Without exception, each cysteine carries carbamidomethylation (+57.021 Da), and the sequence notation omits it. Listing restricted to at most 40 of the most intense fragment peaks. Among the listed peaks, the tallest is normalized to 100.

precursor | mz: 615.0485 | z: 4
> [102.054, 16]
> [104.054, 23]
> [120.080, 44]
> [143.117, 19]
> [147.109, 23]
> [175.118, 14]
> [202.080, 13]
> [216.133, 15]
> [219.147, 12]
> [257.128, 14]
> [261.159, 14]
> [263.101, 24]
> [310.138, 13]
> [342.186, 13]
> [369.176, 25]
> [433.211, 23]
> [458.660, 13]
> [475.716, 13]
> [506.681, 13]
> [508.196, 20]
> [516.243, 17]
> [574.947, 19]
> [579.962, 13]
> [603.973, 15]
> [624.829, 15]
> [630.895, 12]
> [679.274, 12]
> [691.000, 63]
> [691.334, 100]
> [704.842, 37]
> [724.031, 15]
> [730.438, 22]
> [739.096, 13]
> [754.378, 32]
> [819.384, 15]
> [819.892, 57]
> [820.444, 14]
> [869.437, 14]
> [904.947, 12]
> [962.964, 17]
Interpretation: ESAVFDAVMVCSGHHVYPNLPK
Confidence: strong
Chemical formula: C109H165N29O32S2; Calculated monoisotopic mass: 2456.1617 Da; Cleavages seen: 8 of 21; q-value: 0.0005; Protein: Flavin-containing monooxygenase 3 (FMO3, P31513); Protein positions: 136-157; Observed mass: 2456.165 Da; Order not fixed by the main ion series: E1-A3, F5-D6, S12-K22
Fragment annotation: 691.334: y18 3+ iso1, 691.000: y18 3+, 819.892: y14 2+, 120.080: imm F, 704.842: y12 2+, 754.378: y13 2+, 369.176: b4-H2O, 263.101: int FD, 433.211: int AVFD, 104.054: imm M, 516.243: b5-H2O, 102.054: a1, 624.829: y11 2+, 724.031: y19 3+, 819.384: b8, 869.437: y15 2+, 579.962: y15 3+, 904.947: y16 2+

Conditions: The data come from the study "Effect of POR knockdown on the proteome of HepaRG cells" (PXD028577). The sample was prepared from Homo sapiens. Conditions of this sample: strain: HepaRG; material: differentiated HepaRG cells. For digestion, trypsin was used. The experiment used 6550 iFunnel Q-TOF LC/MS as its mass spectrometer.